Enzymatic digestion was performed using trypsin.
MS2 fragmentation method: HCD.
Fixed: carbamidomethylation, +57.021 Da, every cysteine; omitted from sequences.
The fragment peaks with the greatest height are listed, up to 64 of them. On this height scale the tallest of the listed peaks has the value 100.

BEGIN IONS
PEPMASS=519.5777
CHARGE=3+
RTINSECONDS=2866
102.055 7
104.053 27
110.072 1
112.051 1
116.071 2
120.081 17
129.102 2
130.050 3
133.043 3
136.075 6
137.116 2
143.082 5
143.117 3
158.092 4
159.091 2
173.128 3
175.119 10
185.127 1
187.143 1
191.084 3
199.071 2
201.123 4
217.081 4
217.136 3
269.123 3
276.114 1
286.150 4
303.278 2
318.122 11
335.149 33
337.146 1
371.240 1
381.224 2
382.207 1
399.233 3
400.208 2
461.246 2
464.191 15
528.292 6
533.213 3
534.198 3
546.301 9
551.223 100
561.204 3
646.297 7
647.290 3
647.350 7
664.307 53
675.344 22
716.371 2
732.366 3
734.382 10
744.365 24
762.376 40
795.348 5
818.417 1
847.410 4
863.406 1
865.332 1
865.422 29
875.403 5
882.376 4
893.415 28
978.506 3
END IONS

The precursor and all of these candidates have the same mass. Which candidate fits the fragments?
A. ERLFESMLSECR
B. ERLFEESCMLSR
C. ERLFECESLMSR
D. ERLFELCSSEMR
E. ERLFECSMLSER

Answer: A

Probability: 0.99
Peak assignments: {"a1": 102.055, "M immonium": 104.053, "F immonium": 120.081, "C(cam) immonium": 133.043, "y1-NH3": 158.092, "int(LS-CO)": 173.128, "y1": 175.119, "int(ES-H2O)": 199.071, "int(LS)": 201.123, "int(ES)": 217.081, "b2-NH3": 269.123, "y4++": 276.114, "b2": 286.150, "y2-NH3": 318.122, "y2": 335.149, "a3": 371.240, "b3-H2O": 381.224, "b3-NH3": 382.207, "b3": 399.233, "y3": 464.191, "b4-H2O": 528.292, "y4-H2O": 533.213, "y4-NH3": 534.198, "b4": 546.301, "y4": 551.223, "y5-H2O": 646.297, "a5": 647.350, "y5": 664.307, "b5": 675.344, "a6": 734.382, "b6-H2O": 744.365, "b6": 762.376, "y6": 795.348, "a7": 865.422, "b7-H2O": 875.403, "y7": 882.376, "b7": 893.415}